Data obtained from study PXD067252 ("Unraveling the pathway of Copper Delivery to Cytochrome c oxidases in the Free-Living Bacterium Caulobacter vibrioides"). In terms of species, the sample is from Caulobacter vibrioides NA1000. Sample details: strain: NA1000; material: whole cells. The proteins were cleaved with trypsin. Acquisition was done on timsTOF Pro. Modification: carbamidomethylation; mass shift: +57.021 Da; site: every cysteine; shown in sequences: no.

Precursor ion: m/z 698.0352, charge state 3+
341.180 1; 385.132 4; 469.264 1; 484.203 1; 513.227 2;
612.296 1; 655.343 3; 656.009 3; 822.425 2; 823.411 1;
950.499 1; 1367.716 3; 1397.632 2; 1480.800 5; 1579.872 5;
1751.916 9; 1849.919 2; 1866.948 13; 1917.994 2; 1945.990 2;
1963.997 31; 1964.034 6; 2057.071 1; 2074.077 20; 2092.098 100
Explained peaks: y11 1367.716; y12 +L 1480.800; y13 +V 1579.872; y15 +GD 1751.916; y16 +D 1866.948; y17 +P 1963.997; b3 +KPD 341.180; b5 +GD 513.227; b6 +V 612.296; b17 1917.994; y6-NH3 822.425; y16-NH3 1849.919; y17-H2O 1945.990; prec 2092.098; internal PDGD 385.132; internal PDGDV 484.203
ID: KPDGDVLAMNVIEEIHRR
Confidence: probable, 90%
Monoisotopic mass: 2091.0895 Da
Mass error: -2.7 ppm
Matched intensity: 83%
Cleavages seen: 7 of 17
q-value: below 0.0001
Protein: Fructose-1,6-bisphosphate aldolase (CCNA_03360, A0A0H3CBD8)
Position in protein: 206-223